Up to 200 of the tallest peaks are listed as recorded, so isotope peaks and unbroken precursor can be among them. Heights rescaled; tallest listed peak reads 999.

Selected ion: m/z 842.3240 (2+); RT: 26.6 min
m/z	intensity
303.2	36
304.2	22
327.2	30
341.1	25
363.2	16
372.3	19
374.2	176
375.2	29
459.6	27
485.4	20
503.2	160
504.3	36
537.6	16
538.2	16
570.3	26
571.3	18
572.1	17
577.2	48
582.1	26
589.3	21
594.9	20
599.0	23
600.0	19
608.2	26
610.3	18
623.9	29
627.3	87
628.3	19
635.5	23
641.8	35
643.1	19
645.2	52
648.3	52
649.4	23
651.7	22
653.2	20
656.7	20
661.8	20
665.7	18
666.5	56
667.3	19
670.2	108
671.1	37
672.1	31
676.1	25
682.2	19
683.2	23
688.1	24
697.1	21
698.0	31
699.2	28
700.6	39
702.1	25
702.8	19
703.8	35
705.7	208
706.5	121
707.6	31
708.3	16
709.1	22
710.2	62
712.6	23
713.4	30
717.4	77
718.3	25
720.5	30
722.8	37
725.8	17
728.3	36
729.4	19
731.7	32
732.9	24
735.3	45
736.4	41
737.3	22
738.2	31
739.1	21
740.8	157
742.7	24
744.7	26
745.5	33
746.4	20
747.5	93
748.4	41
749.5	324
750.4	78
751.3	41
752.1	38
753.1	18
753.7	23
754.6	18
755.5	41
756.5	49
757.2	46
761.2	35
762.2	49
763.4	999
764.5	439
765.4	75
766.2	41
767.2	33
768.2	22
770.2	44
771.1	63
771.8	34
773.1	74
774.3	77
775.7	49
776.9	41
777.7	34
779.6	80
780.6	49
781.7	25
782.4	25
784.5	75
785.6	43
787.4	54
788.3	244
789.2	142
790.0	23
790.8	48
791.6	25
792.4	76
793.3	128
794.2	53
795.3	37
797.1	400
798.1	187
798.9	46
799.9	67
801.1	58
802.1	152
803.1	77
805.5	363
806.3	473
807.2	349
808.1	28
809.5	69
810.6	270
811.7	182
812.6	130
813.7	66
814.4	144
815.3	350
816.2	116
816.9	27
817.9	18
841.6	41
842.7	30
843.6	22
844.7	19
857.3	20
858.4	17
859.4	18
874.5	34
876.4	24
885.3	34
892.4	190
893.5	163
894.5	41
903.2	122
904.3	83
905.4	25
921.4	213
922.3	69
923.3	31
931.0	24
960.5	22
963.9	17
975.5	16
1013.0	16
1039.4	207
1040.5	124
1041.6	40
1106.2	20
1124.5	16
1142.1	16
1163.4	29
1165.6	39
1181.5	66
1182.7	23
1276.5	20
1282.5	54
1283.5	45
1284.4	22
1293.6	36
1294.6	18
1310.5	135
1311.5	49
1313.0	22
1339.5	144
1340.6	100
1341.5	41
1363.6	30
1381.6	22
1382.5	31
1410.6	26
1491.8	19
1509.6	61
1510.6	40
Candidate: GESAGY(ph)M(ox)EPYEAQR
Conf.: confident, 99%
Modified residues: phosphorylation on Y6 and oxidation on M7
Formula: C67H99N18O29PS
Calculated monoisotopic mass: 1682.6284 Da
Share of listed intensity explained: 33%
Bonds covered: 10 of 13
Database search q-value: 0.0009
Source protein: SH2 domain-containing adapter protein B (SHB, Q15464)
Location: 263-276
Protein's organism: Homo sapiens
Peak annotations: 303.2 [y2], 327.2 [b4-H2O], 374.2 [y3], 375.2 [y3 iso1], 503.2 [y4], 504.3 [y4 iso1], 627.3 [b6-H2O], 628.3 [b6-H2O iso1], 645.2 [b6], 648.3 [y5-H2O], 670.2 [y10++], 705.7 [y11++], 749.5 [y12++], 763.4 [y6], 764.5 [y6 iso1], 774.3 [b7-H2O], 892.4 [y7], 903.2 [b8-H2O], 904.3 [b8-H2O iso1], 921.4 [b8], 922.3 [b8 iso1], 1039.4 [y8], 1040.5 [y8 iso1], 1163.4 [b10-H2O], 1181.5 [b10], 1310.5 [b11], 1311.5 [b11 iso1], 1339.5 [y10], 1340.6 [y10 iso1], 1410.6 [y11], 1509.6 [b13], 1510.6 [b13 iso1]

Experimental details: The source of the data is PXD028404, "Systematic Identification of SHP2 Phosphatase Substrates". The analysed material came from Homo sapiens. The study identifies direct substrates of the tyrosine phosphatase SHP2 (PTPN11) by combining three phosphoproteomic experiments in SHP2-knockout HEK293 cells re-expressing wild-type or substrate-trapping (C459S/D425A) SHP2 after EGF stimulation. The experiments are pull-down of the trapping mutant complex, global phosphotyrosine profiling, and an in vitro dephosphorylation assay of vanadate-released trapped substrates. DOK1 pull-downs were used for validation. The sample: strain: HEK293 SHP2 knockout; material: cells; genotype: SHP2 C459S/D425A substrate-trapping mutant; treatment: EGF; extract: global, PT66 phosphotyrosine antibody and PolyMAC enrichment. Enzyme: trypsin. Instrument and fragmentation method: LTQ Orbitrap Velos, CID. Fragments were measured at unit resolution, so match them within 0.5 m/z.